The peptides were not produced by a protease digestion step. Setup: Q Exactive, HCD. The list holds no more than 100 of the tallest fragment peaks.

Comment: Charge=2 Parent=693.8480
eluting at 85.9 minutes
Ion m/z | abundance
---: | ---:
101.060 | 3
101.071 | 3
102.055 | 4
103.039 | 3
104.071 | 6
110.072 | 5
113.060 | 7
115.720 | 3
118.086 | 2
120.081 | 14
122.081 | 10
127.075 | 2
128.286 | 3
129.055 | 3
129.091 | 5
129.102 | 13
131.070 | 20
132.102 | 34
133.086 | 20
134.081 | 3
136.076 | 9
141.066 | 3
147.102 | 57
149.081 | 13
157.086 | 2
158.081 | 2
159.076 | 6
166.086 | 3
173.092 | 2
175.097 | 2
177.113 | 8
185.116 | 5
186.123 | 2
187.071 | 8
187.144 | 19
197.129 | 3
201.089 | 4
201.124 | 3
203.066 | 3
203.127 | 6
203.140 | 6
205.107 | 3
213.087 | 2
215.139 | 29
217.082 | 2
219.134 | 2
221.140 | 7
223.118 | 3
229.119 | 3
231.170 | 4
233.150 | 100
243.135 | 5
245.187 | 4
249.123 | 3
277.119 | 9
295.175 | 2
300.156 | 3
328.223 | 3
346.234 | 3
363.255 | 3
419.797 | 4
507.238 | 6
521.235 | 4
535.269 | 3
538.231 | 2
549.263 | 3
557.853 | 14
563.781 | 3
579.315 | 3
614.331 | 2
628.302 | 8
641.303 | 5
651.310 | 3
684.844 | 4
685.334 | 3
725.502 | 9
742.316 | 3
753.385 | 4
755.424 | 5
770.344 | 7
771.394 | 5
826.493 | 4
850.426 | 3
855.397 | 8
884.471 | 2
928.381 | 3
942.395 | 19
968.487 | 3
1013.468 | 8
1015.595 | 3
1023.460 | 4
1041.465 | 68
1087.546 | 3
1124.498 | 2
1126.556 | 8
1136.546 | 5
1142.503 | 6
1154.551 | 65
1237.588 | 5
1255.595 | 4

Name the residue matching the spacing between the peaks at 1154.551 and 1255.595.
Taking the difference yields 101.044, in agreement with threonine (T), residue mass 101.048.

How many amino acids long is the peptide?
Residues: 13.

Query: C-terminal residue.
Leucine or isoleucine, written L/I.

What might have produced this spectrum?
{"GELGFHEGDVITL": "99%"}

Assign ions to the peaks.
132.10 y1, 233.15 y2, 346.23 y3, 1087.55 y10, 187.07 b2, 300.16 b3, 641.30 b6, 770.34 b7, 942.40 b9, 1041.47 b10, 521.24 b10²⁺, 1154.55 b11, 1255.60 b12, 628.30 b12²⁺, 215.14 y2-H2O, 328.22 y3-H2O, 535.27 y10-H2O²⁺, 1023.46 b10-H2O, 1136.55 b11-H2O, 1237.59 b12-H2O, 159.08 a2, 1013.47 a10, 1126.56 a11, 684.84 precursor-H2O²⁺, 685.33 precursor-NH3²⁺, 243.14 internal-EL, 102.06 Imm-E, 110.07 Imm-H, 120.08 Imm-F

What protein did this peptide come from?
Endophilin-A2 (SH3GL1, Q99961), residues 323 to 335.

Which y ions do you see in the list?
y1, y2, y3 and y10.

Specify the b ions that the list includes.
b2, b3, b6, b7, b9, b10, b11 and b12.